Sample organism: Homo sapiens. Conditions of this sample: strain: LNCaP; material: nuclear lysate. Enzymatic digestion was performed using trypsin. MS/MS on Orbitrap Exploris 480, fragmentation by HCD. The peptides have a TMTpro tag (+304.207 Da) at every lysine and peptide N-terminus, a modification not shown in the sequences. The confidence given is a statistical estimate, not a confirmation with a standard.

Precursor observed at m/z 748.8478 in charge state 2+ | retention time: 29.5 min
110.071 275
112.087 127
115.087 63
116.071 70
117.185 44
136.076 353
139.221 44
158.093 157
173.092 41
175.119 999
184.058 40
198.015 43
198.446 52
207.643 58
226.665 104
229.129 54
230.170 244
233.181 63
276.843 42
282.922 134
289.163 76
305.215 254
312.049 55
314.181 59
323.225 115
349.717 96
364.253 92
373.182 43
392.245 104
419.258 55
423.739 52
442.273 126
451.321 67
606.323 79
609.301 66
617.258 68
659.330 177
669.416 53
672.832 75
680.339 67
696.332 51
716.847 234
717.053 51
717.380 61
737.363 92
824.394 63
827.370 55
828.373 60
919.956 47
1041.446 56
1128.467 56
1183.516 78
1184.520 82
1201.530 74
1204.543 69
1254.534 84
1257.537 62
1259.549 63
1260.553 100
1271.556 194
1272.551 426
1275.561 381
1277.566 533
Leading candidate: SMM(ox)MSYAAER
Probability correct: 50%
Alternatives: SM(ox)MMSYAAER [40%]
Protein match: Protein SON (SON, P18583)
Protein positions: 998-1007
Organism: Homo sapiens
Observed mass: 1495.681 Da
Interpreted peaks for the leading candidate: 175.119 -> y1 | 609.301 -> y5 | 696.332 -> y6 | 827.370 -> y7 | 392.245 -> b1 | 158.093 -> y1-NH3 | 1041.446 -> y9-CH4SO | 606.323 -> b3-CH4SO | 737.363 -> b4-CH4SO | 824.394 -> b5-CH4SO | 364.253 -> a1 | 716.847 -> parent-CH4SO++ | 112.087 -> Imm-R-NH3 | 136.076 -> Imm-Y | 305.215 -> whole tag